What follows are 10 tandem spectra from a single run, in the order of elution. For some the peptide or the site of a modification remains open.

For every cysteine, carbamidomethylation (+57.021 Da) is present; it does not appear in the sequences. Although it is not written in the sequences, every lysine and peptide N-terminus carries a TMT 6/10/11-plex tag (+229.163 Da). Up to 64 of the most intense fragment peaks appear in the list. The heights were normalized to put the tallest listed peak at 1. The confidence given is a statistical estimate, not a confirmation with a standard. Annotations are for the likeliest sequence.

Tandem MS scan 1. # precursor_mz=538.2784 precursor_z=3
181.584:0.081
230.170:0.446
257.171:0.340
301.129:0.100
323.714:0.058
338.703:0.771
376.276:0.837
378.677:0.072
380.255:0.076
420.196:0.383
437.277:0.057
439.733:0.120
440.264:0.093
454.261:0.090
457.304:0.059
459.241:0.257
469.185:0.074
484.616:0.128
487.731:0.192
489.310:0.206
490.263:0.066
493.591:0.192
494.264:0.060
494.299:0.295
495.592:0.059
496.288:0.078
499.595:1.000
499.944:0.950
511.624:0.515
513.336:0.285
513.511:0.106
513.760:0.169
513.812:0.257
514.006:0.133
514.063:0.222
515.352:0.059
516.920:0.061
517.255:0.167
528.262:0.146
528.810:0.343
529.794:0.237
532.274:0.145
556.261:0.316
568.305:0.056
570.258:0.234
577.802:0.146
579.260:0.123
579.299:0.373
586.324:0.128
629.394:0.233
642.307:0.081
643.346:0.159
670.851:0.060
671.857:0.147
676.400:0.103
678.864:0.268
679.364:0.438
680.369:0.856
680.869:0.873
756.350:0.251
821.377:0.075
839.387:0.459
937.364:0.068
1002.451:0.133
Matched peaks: y(1) +K 376.276; y(3)++ +NR 323.714; y(4)++ +I 380.255; y(5)++ +N 437.277; y(6)++ +N 494.299; y(7)++ +S(+79.97) 577.802; b(2) +ND 459.241; y(2)-NH3 515.352; y(3)-NH3 629.394; y(7)-H3PO4++ 528.810; y(8)-H3PO4++ 586.324; b(3)-H3PO4 528.262; b(4)-H3PO4 642.307; b(5)-H3PO4 756.350; parent-H2O+++ 532.274; intact tag 230.170
Possible identities:
#1 NDS(+79.97)NNINRK [0.99]
Molecular formula: C57[13C]8H112N19[15N]2O24P | Theoretical neutral mass: 1611.8136 Da

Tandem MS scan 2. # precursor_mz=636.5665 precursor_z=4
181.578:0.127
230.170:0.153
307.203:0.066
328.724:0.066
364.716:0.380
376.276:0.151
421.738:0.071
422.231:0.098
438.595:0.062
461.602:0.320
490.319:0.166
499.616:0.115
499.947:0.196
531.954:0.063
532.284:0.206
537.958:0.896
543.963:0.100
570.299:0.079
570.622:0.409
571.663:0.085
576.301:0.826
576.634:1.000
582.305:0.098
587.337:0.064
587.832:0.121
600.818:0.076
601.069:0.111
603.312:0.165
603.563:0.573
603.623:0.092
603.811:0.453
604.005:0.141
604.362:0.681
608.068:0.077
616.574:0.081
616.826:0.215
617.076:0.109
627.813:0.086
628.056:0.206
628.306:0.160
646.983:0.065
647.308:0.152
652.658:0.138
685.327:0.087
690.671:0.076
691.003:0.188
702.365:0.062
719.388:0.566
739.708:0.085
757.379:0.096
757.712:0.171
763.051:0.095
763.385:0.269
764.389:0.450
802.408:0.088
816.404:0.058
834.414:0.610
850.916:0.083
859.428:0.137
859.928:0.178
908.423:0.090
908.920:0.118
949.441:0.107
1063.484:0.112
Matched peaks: y(1) +K 376.276; y(2) +N 490.319; y(3) +N 604.362; y(4) +D 719.388; y(5) +D 834.414; y(6) +D 949.441; y(7) +N 1063.484; y(11)++ 908.423; b(3)++ +NIR 307.203; b(4)++ +D 364.716; b(5)++ +N 421.738; b(7)+++ +NK 438.595; b(10)+++ +S(+79.97)ND 570.622; b(12)+++ +DD 647.308; y(3)-NH3 587.337; y(4)-NH3 702.365; y(5)-H2O 816.404; y(10)-H3PO4++ 802.408; y(11)-H3PO4++ 859.428; intact tag 230.170; y(11)-H3PO4++ isotope 859.928; y(11)++ isotope 908.920
Possible identities:
#1 NIRDNNKS(+79.97)NDDDNNK [0.99]
Molecular formula: C91[13C]12H171N29[15N]3O40P | Theoretical neutral mass: 2542.2382 Da

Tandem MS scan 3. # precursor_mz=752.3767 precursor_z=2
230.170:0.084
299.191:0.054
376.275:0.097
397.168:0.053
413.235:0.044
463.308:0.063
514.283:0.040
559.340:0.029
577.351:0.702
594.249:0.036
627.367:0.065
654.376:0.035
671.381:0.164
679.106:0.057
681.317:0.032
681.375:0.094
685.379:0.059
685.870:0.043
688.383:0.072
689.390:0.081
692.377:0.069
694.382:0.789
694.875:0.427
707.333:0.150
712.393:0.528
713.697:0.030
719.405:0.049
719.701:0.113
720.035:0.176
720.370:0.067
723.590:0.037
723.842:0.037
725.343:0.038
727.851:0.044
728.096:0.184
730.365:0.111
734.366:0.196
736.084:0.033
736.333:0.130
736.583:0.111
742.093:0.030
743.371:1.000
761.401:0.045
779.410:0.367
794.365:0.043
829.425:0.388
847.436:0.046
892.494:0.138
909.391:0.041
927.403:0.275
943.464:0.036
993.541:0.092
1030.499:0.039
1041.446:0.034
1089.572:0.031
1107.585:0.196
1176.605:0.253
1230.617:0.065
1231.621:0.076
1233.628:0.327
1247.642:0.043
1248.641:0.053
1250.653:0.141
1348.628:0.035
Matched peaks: y(1) +K 376.275; y(2) +S 463.308; y(3) +N 577.351; y(4) +D 692.377; y(5) +S 779.410; y(6) +I 892.494; y(7) +T 993.541; y(8) +N 1107.585; b(1) +S(+79.97) 397.168; b(4) +NTI 725.343; b(6) +SD 927.403; b(7) +N 1041.446; y(3)-H2O 559.340; y(5)-H2O 761.401; y(8)-H2O 1089.572; b(2)-H3PO4 413.235; b(3)-H3PO4 514.283; b(3)-H2O 594.249; b(4)-H3PO4 627.367; b(4)-H2O 707.333; b(5)-H2O 794.365; b(6)-H3PO4 829.425; b(6)-H2O 909.391; b(7)-H3PO4 943.464; b(8)-H3PO4 1030.499; parent-H2O++ 743.371; intact tag 230.170
Possible identities:
#1 S(+79.97)NTISDNSK [0.99]
Molecular formula: C53[13C]8H105N14[15N]2O25P | Theoretical neutral mass: 1502.7383 Da

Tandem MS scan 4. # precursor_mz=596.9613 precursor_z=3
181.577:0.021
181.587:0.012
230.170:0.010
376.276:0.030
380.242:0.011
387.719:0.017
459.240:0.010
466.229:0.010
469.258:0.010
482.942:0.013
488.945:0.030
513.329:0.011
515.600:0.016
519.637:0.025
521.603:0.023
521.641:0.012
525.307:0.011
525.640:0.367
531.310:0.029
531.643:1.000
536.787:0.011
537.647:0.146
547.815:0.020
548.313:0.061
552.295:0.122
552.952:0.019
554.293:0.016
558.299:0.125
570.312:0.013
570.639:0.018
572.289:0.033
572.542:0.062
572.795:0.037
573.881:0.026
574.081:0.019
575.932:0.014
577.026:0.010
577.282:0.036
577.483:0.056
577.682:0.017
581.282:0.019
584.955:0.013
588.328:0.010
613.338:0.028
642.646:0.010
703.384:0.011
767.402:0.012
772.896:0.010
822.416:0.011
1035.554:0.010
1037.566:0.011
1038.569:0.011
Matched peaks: y(1) +K 376.276; y(2) +H 513.329; y(5)++ +SSS 387.719; intact tag 230.170
Possible identities:
#1 S(+79.97)NIYNNSSSHK [0.40]
#2 SNIY(+79.97)NNSSSHK [0.15]
#3 SNIYNNSSS(+79.97)HK [0.10]
#4 SNIYNNSS(+79.97)SHK [0.10]
Too few site-determining ions to place the modification firmly.

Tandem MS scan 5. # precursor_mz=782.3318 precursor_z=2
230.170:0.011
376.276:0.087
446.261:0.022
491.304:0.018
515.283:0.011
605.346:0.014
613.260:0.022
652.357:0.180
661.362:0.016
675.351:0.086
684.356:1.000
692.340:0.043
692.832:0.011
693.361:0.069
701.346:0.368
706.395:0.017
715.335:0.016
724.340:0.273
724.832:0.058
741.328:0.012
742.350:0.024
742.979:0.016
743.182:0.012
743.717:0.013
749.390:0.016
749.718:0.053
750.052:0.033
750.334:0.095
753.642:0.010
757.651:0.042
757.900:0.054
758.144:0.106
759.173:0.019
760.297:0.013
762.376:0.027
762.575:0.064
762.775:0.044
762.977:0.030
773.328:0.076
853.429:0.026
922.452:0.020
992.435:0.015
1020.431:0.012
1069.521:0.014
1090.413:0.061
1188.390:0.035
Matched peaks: y(1) +K 376.276; y(2) +D 491.304; y(3) +N 605.346; y(4) +T 706.395; y(5) +M(+15.99) 853.429; y(6) +S(+79.97) 1020.431; b(7) 1188.390; y(6)-H3PO4 922.452; y(7)-H3PO4 1069.521; b(2)-H3PO4 446.261; b(3)-H3PO4 613.260; b(4)-H3PO4 760.297; b(7)-H3PO4 1090.413; parent-CH4SO++ 750.334; parent-H2O++ 773.328; intact tag 230.170
Possible identities:
#1 S(+79.97)FS(+79.97)M(+15.99)TNDK [0.90]
Molecular formula: C54[13C]8H102N12[15N]2O26P2S | Theoretical neutral mass: 1562.6495 Da

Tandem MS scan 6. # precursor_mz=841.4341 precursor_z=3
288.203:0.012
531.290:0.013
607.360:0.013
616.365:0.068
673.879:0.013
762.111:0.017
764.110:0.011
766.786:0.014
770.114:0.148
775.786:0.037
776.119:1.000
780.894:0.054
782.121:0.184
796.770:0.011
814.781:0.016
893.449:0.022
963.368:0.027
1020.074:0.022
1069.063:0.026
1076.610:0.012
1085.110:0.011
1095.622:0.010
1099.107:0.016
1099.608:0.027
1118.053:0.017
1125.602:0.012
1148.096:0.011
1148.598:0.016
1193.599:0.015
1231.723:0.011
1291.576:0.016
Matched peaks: y(2) +IR 288.203; y(4) +NE 531.290; y(8) 1231.723; y(8)++ 616.365; y(9)++ +D 673.879; b(7) 1291.576; b(13)++ 1118.053; y(8)-H2O++ 607.360; b(7)-H3PO4 1193.599; b(13)-H3PO4++ 1069.063; b(14)-H3PO4++ 1125.602
Possible identities:
#1 PGS(+79.97)TKS(+79.97)DTKLENEIR [0.45]
#2 PGS(+79.97)T(+79.97)KSDTKLENEIR [0.30]
#3 PGST(+79.97)KS(+79.97)DTKLENEIR [0.15]
Too few site-determining ions to place the modification firmly.

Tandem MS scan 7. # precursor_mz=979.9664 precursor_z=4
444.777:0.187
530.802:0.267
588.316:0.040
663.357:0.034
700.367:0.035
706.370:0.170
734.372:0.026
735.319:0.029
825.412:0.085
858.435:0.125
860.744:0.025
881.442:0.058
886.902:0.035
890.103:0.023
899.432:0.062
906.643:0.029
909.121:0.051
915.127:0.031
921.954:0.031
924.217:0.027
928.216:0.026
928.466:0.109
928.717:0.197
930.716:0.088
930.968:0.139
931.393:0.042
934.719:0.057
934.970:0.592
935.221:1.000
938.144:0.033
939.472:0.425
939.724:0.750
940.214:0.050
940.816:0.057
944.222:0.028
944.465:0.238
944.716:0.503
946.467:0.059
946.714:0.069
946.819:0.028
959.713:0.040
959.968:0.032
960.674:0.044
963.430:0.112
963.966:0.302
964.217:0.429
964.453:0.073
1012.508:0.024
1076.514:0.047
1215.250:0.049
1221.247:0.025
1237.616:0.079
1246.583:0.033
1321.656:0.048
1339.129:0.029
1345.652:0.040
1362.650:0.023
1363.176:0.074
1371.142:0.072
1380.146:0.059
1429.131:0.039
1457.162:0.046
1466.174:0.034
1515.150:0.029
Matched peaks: y(5)++ 444.777; y(7)++ +GD 530.802; y(8)++ +D 588.316; y(10)++ +YE 734.372; y(12)+++ +YK 663.357; y(13)+++ +E 706.370; y(17)++ 1237.616; y(17)+++ 825.412; y(18)+++ +V 858.435; b(4) 735.319; b(6) +LD 963.430; b(7) +I 1076.514; b(20)++ 1429.131; b(22)++ +GD 1515.150; y(19)-H3PO4++ 1321.656; b(6)-CH4SO 899.432; b(9)-H3PO4 1246.583; b(10)-H3PO4 1345.652; b(20)-H3PO4++ 1380.146; b(22)-H3PO4++ 1466.174; parent-CH4SO++++ 963.966; parent-CH4SO++++ isotope 964.217
Possible identities:
#1 DNEM(+15.99)LDITS(+79.97)VGANDEYKYEDGDNLERK [0.75]
#2 DNEM(+15.99)LDIT(+79.97)SVGANDEYKYEDGDNLERK [0.15]
Too few site-determining ions to place the modification firmly.

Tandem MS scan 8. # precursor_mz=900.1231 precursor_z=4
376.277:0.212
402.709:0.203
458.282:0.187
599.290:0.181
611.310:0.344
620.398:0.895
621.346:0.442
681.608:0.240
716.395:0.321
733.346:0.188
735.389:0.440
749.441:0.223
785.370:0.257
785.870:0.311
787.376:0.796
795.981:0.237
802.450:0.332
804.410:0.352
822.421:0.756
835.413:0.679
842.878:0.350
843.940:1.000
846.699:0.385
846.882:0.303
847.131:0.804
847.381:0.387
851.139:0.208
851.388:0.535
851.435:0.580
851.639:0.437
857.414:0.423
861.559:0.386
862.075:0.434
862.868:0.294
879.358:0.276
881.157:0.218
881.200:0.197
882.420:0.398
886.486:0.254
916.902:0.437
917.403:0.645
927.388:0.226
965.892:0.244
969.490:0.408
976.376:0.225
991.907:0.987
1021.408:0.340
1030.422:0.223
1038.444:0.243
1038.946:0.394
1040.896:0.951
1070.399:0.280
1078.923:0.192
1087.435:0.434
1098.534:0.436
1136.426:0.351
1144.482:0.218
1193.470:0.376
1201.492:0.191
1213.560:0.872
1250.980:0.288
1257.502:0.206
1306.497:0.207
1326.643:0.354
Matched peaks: y(4) 599.290; y(6) +HD 851.388; y(9)++ +TLR 611.310; y(11)++ +ED 733.346; y(17)++ 1136.426; b(2) +DL 458.282; b(3) +Y 621.346; b(4) +N 735.389; b(5) +S 822.421; b(6) +F 969.490; b(7) +E 1098.534; b(8) +D 1213.560; b(9) +L 1326.643; y(15)-H3PO4++ 965.892; y(16)-H3PO4++ 1030.422; y(16)-H2O++ 1070.399; y(17)-H3PO4++ 1087.435; y(19)-H3PO4++ 1201.492; y(20)-NH3++ 1306.497; b(5)-H2O 804.410
Possible identities:
#1 DLYNSFEDLNES(+79.97)S(+79.97)NDEDTLRHDNYFR [0.98]
Molecular formula: C144[13C]4H216N39[15N]O61P2 | Theoretical neutral mass: 3596.4609 Da

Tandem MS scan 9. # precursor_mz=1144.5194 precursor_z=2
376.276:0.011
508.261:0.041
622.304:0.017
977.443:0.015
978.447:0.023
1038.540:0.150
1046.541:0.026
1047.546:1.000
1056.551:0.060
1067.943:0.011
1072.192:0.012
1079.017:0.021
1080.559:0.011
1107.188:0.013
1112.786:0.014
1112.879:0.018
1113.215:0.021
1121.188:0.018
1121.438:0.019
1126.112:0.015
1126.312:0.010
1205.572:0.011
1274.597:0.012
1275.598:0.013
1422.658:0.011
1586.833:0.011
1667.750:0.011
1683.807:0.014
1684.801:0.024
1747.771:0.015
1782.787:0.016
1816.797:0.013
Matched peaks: y(1) +K 376.276; b(2) +YD 508.261; b(3) +N 622.304; b(6) +PEE 977.443
Possible identities:
#1 YDNPEEINS(+79.97)FNIS(+79.97)K [0.90]
Molecular formula: C89[13C]8H150N20[15N]2O37P2 | Theoretical neutral mass: 2287.0217 Da

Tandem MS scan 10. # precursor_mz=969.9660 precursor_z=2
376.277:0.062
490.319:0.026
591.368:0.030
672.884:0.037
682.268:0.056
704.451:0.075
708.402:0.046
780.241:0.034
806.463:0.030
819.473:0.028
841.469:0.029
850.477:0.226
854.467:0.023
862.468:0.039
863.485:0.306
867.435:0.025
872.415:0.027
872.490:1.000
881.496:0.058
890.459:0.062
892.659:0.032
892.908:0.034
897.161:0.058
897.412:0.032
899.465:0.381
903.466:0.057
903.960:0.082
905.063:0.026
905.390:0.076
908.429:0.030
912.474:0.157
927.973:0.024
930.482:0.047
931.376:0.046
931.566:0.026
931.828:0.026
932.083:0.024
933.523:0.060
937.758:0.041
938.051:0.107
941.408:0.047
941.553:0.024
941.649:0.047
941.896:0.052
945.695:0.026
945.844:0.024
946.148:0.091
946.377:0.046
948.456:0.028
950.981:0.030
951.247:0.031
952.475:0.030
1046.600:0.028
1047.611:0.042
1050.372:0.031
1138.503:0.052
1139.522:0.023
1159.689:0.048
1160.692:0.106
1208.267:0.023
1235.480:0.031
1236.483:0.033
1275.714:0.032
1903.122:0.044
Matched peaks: y(1) +K 376.277; y(2) +N 490.319; y(3) +T 591.368; y(4) +L 704.451; y(5) +D 819.473; y(6) +N 933.523; y(7) +L 1046.600; y(8) +L 1159.689; b(4) 780.241; b(8) 1235.480; b(4)-H3PO4 682.268; b(6)-H3PO4 908.429; b(8) isotope 1236.483
Possible identities:
#1 S(+79.97)TS(+79.97)DLLNDLTNK [0.55]
#2 S(+79.97)T(+79.97)SDLLNDLTNK [0.25]
#3 ST(+79.97)S(+79.97)DLLNDLTNK [0.05]
Too few site-determining ions to place the modification firmly.

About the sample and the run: The sample material stems from Plasmodium falciparum 3D7. Saponin-lysed schizont pellets, urea lysis, LysC/trypsin digestion, TMT10plex labelling and pooling, SMOAC (TiO2 then Fe-NTA) phosphopeptide enrichment, basic reversed-phase fractionation; Orbitrap Eclipse with HCD MS2 or SPS-MS3 acquisition. Recorded for this sample: strain: 3D7 DiCre PP7-HA:loxP; material: schizonts (saponin-lysed parasite pellet); medium: RPMI 1640 with Albumax II in human erythrocytes; extract: SMOAC phosphopeptide enrichment, basic reversed-phase fractionation; tmt channels: vehicle (DMSO) vs rapamycin-induced PP7 disruption, 5 each; fraction: fraction 4. The digestion used trypsin. Which instrument and fragmentation? Orbitrap Eclipse and CID.